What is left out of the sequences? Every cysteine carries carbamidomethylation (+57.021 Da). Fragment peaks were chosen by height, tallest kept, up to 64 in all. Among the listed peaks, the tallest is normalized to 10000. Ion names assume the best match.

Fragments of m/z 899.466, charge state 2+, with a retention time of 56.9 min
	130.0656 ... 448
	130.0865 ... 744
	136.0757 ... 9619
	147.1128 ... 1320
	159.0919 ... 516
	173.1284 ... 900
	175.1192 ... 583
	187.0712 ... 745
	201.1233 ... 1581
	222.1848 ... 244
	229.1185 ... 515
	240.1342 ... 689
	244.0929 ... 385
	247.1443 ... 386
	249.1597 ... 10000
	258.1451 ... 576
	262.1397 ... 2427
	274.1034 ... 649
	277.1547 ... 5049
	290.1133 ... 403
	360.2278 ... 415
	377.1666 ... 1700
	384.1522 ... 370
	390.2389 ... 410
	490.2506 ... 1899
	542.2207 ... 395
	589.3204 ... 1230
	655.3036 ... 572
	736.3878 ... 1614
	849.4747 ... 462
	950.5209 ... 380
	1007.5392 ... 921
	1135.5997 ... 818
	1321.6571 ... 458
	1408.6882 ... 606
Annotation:
mz,ion
130.0865,y1-NH3
136.0757,imm(Y)
147.1128,y1
173.1284,LS-CO internal
187.0712,GE internal
201.1233,LS internal
229.1185,ID internal
240.1342,LSG-H2O internal
244.0929,GEG internal
247.1443,FV internal
249.1597,a2
258.1451,LSG internal
262.1397,y2
274.1034,SGE internal
277.1547,b2
360.2278,IFV internal
377.1666,y3
390.2389,b3
490.2506,y4
589.3204,y5
736.3878,y6
849.4747,y7
950.5209,y8
1007.5392,y9
1135.5997,y11
1321.6571,y13
1408.6882,y14
Peptide call: YILSGEGAGTIFVIDDK
Assignment confidence: very high
Chemical formula: C82H128N18O27
Backbone bonds with an ion: 13 of 16
Protein: Cadherin 11 (CDH11, B8K205)
Location: 90-106
Neutral mass: 1796.917 Da

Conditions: Source organism: Equus caballus. The sample: material: synovial fluid; health: osteoarthritis; extract: ProteoMiner low-abundance protein enrichment, on-bead tryptic digest. The digestion used trypsin. The instrument was Q Exactive.